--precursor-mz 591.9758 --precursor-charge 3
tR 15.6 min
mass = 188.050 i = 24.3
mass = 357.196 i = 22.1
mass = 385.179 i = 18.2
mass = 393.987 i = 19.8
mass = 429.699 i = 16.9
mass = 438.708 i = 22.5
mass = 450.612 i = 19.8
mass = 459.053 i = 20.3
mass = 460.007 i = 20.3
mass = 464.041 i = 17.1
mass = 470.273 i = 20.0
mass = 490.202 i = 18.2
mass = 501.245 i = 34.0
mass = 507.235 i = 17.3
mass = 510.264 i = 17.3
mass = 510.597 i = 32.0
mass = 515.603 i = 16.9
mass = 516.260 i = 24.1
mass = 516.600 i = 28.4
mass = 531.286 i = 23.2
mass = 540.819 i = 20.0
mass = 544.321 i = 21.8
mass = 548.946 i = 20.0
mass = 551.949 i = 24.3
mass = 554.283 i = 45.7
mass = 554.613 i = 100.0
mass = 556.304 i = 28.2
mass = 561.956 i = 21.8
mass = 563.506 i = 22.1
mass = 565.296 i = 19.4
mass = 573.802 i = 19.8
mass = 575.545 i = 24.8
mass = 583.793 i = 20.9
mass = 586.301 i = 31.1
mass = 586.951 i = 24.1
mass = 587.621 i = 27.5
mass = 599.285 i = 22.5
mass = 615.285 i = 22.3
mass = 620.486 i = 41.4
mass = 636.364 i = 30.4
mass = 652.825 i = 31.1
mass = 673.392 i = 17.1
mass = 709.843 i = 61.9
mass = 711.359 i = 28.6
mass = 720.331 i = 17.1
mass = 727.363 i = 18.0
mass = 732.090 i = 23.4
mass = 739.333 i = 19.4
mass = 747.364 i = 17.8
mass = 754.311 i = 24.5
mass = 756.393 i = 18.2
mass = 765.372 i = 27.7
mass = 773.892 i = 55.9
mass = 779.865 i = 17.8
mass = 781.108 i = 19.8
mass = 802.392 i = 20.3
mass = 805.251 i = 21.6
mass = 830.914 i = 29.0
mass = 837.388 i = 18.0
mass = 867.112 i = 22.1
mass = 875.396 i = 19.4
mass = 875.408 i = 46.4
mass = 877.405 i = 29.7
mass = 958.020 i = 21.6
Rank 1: LNKNGPFKPNYYRY
Certainty: 90%
Modifications: none; Precursor error: +3.2 ppm; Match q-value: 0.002; Measured neutral mass: 1772.906 Da
Ions assigned: 709.843: y11^2; 773.892: y12^2; 875.408: y6; 554.283: y13^3; 501.245: y3; 586.301: parent-17^3; 652.825: y10^2; 830.914: y13^2; 765.372: y12-17^2; 470.273: b4; 510.264: b5-17; 429.699: y6-17^2

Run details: The sample was taken from Mus musculus. Recorded for this sample: material: kidney; extract: endogenous peptide extract. No enzymatic digestion preceded the measurement of these peptides. Mass spectrometer: timsTOF HT.